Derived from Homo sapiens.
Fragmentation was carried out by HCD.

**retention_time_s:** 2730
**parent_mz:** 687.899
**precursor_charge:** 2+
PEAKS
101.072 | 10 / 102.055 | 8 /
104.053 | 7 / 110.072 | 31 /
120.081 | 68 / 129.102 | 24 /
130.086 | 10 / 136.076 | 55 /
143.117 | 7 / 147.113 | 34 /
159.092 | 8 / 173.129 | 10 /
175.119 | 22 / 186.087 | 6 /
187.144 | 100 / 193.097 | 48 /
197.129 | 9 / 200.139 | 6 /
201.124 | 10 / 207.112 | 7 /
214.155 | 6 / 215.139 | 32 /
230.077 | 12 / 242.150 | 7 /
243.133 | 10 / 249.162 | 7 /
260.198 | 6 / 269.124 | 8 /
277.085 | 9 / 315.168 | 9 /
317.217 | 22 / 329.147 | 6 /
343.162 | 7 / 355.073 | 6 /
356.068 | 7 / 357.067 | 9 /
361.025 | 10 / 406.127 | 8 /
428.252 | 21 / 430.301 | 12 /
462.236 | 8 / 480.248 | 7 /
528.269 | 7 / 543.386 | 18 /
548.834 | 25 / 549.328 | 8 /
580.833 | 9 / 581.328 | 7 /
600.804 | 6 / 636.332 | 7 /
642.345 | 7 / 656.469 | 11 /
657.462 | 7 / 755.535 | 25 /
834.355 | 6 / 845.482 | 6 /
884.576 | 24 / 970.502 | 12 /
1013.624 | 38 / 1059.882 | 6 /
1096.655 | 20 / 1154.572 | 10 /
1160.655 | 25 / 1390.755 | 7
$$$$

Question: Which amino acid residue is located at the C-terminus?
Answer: Lysine, symbol K.

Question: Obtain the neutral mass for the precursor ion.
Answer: 1373.783 Da [(m/z − 1.00728) × 2].

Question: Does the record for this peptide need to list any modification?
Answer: Yes, it is modified: oxidation on M3.

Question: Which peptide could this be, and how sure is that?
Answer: TLM[Oxidation]EEVLLLGLK - 0.99

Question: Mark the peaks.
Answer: 102.055 is Imm-E; 104.053 is Imm-M; 129.102 is y1-H2O; 130.086 is y1-NH3; 147.113 is y1; 187.144 is a2; 197.129 is b2-H2O; 215.139 is b2; 260.198 is y2; 317.217 is y3; 406.127 is int M[Oxidation]EE; 430.301 is y4; 543.386 is y5; 548.834 is y10-CH4SO^2; 580.833 is y10^2; 656.469 is y6; 755.535 is y7; 884.576 is y8; 1013.624 is y9; 1096.655 is y10-CH4SO; 1160.655 is y10